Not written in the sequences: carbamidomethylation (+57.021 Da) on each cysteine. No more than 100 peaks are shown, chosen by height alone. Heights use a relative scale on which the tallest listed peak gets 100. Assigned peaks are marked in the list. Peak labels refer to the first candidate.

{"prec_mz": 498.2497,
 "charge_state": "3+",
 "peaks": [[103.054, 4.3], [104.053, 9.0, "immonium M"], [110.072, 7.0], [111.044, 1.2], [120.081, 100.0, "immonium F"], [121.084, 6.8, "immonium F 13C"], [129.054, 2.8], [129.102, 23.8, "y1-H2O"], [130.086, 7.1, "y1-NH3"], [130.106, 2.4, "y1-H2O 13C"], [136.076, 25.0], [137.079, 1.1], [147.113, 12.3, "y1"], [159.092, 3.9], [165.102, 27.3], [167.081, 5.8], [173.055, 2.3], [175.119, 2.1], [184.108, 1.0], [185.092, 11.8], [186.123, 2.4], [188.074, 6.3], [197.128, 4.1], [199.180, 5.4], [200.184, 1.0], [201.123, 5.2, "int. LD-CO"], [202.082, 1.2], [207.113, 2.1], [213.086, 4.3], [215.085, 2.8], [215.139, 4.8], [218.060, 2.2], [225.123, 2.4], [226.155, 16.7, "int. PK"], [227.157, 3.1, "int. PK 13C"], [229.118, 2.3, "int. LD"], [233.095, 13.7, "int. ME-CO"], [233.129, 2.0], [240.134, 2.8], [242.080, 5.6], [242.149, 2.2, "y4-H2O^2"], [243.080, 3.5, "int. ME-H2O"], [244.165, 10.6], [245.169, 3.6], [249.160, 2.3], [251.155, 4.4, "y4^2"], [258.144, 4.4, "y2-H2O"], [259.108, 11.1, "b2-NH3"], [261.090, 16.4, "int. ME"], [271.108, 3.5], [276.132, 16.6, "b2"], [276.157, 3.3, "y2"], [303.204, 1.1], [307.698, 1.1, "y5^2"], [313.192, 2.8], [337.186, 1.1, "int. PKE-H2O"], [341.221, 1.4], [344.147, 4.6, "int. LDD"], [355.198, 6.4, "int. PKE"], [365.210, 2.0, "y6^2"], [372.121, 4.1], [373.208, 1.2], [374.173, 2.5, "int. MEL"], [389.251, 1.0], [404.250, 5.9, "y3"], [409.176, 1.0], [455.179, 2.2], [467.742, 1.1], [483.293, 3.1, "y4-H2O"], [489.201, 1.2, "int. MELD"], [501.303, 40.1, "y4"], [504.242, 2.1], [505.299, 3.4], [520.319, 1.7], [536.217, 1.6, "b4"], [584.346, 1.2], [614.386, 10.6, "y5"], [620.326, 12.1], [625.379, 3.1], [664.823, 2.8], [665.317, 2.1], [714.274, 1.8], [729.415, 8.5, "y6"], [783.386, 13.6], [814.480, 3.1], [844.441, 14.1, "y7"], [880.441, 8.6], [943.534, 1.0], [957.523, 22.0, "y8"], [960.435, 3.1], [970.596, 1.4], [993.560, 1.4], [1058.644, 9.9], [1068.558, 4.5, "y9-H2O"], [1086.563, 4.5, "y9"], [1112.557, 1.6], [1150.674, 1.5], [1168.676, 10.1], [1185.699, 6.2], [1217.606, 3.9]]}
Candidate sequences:
1. FQMELDDLPKEK (prob. 0.99)
Intensity explained: 59%; Bond coverage: 10 of 11; From protein: Mitogen-activated protein kinase (NEMVEDRAFT_v1g116697, A7SFQ0); Protein positions: 327-338; Protein's organism: Nematostella vectensis; Measured neutral mass: 1491.727 Da; Order not shown by the fragments: F1-Q2

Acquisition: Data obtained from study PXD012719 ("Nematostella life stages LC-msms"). Material from Nematostella vectensis was analysed. Digestion protease: trypsin. The spectra were recorded on Q Exactive. Fragment peaks have been charge-reduced to 1+ wherever their charge could be determined.